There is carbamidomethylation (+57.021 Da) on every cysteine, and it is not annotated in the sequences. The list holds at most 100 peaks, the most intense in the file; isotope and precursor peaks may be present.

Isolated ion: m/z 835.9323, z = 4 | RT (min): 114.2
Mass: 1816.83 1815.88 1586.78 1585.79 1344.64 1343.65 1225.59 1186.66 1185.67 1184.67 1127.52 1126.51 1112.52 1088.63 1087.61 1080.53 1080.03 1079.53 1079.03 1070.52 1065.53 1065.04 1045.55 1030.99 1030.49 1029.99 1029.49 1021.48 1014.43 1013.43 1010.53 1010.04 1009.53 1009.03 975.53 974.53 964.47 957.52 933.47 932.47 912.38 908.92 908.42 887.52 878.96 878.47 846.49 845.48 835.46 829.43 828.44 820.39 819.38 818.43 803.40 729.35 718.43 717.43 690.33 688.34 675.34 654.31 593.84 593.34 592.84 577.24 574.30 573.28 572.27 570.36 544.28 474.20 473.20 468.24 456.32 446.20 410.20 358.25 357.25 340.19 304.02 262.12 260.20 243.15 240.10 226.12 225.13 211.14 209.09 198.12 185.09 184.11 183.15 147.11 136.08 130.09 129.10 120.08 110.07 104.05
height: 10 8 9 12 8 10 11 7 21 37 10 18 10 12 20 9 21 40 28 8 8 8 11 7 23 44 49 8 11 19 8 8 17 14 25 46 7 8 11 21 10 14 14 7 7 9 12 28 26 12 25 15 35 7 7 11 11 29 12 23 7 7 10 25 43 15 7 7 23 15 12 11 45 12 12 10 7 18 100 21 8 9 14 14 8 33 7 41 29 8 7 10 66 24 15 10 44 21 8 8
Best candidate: NKPSFNMILTTSNHPPYDVPLEQFNVPLK
Conf.: 99%
Elemental formula: C153H234N38O44S
Matched intensity: 75%
Cleavages seen: 18 of 28
From protein: Arylsulfatase (HCBAA847_1113, A0AAI8MMP1)
Taxon: Helicobacter cinaedi
Neutral mass: 3339.700 Da
Stretches of unproven order: N1-K2, P3-F5, T10-H14, P15-D18
Annotation: 147.11 y1+ +K, 260.20 y2+ +L, 357.25 y3+ +P, 456.32 y4+ +V, 570.36 y5+ +N, 717.43 y6+ +F, 845.48 y7+ +Q, 974.53 y8+ +E, 1087.61 y9+ +L, 1184.67 y10+ +P, 592.84 y10++, 878.47 y15++, 243.15 b2+ +NK, 574.30 b5+ +PSF, 688.34 b6+ +N, 819.38 b7+ +M, 410.20 b7++, 932.47 b8+ +I, 1045.55 b9+ +L, 1585.79 b14+, 1029.49 b18++, 1079.03 b19++ +V, 129.10 y1-H2O+, 130.09 y1-NH3+, 225.13 b2-H2O+, 226.12 b2-NH3+, 1070.52 b19-NH3++, 183.15 internal PL-CO, 185.09 internal PS, 211.14 internal PL, 262.12 internal FN, 340.19 internal PLE, 446.20 internal PSFN, 468.24 internal PLEQ, 473.20 internal PPYD, 572.27 internal PPYDV, 577.24 internal PSFNM, 690.33 internal PSFNMI, 729.35 internal PLEQFN, 104.05 imm. M, 110.07 imm. H, 120.08 imm. F, 136.08 imm. Y, 358.25 y3+ 13C, 474.20 internal PPYD 13C, 573.28 internal PPYDV 13C, 593.34 y10++ 13C, 593.84 y10++ 13C2, 718.43 y6+ 13C, 820.39 b7+ 13C, 846.49 y7+ 13C, 878.96 y15++ 13C, 933.47 b8+ 13C, 975.53 y8+ 13C, 1029.99 b18++ 13C, 1030.49 b18++ 13C2, 1030.99 b18++ 13C3, 1079.53 b19++ 13C, 1080.03 b19++ 13C2, 1080.53 b19++ 13C3, 1185.67 y10+ 13C

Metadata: Sample origin: Helicobacter cinaedi CCUG 18818 = ATCC BAA-847. Sample details: strain: ATCC BAA-847. Digestion enzyme: trypsin. The peptides were measured on Q Exactive HF.